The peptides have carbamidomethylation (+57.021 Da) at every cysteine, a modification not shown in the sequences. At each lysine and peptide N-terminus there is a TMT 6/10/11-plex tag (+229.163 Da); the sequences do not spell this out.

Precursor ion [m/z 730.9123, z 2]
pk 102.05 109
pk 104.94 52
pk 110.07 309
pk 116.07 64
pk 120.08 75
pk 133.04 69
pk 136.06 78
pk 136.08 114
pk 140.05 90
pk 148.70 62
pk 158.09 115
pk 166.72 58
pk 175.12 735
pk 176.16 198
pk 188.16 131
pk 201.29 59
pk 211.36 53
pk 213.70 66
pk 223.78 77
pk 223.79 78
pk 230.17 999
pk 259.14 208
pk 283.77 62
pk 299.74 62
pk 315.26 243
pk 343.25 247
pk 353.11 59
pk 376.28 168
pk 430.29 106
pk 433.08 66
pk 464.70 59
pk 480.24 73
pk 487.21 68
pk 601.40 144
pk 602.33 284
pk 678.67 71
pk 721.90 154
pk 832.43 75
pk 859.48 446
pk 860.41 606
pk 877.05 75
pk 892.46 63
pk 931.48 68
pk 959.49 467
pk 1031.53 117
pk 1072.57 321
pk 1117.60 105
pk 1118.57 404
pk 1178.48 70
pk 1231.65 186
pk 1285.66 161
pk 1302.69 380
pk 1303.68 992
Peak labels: y1+ (175.12), y5+ (601.40), y7+ (859.48), y9+ (1031.53), y10+ (1118.57), b1+ (343.25), b2+ (430.29), b4+ (602.33), b6+ (860.41), b7+ (959.49), b8+ (1072.57), y1-NH3+ (158.09), y2-NH3+ (259.14), a1+ (315.26), precursor-H2O++ (721.90), imm E (102.05), whole tag (230.17)
Best candidate: LSGDEQ(+0.98)VLITR
Probability: 98%
Modifications: deamidation on Q6 | Formula: C60[13C]4H110N15[15N]O22 | Cleavages seen: 7 of 10

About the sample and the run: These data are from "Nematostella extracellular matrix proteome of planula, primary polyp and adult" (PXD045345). The analysed material came from Nematostella vectensis. The sample: material: decellularized mesoglea (extracellular matrix). The protein sample was treated with trypsin for digestion. Acquisition was done on Q Exactive.